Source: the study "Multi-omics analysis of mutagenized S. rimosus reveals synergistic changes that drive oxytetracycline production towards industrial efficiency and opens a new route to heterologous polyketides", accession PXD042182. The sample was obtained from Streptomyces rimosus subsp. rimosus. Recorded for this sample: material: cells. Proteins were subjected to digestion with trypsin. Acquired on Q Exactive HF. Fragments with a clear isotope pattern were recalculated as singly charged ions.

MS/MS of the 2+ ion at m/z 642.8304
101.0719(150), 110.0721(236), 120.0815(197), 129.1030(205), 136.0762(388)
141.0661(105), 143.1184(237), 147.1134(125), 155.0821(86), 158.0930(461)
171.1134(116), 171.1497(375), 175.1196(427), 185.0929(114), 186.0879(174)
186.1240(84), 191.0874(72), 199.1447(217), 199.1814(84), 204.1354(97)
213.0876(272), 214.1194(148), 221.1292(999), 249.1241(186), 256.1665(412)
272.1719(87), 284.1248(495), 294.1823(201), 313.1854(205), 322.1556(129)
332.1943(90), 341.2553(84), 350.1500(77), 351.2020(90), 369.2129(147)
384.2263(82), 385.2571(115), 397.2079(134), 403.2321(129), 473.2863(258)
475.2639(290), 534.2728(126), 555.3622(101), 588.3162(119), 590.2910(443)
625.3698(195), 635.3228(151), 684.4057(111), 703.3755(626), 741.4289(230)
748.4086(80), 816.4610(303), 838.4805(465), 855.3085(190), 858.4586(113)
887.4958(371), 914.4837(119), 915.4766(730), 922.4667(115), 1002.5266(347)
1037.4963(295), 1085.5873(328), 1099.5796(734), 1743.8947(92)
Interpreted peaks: y1 +R 175.1196; y4 +TAQ 475.2639; y5 +D 590.2910; y6 +L 703.3755; y7 +L 816.4610; y8 +A 887.4958; y9 +D 1002.5266; y10 +P 1099.5796; b2 +NA 186.0879; a2 158.0930; internal APD 284.1248; internal PDAL 397.2079; Q immonium 101.0719
Putative peptide: NAPDALLDTAQR - 99%
Mods: none; Theoretical neutral mass: 1283.6470 Da; Matched intensity: 33%; Bonds covered: 8 of 11; Source protein: Guanine deaminase (guaD, A0ABY3Z2B2); Residues: 181-192; Protein's organism: Streptomyces rimosus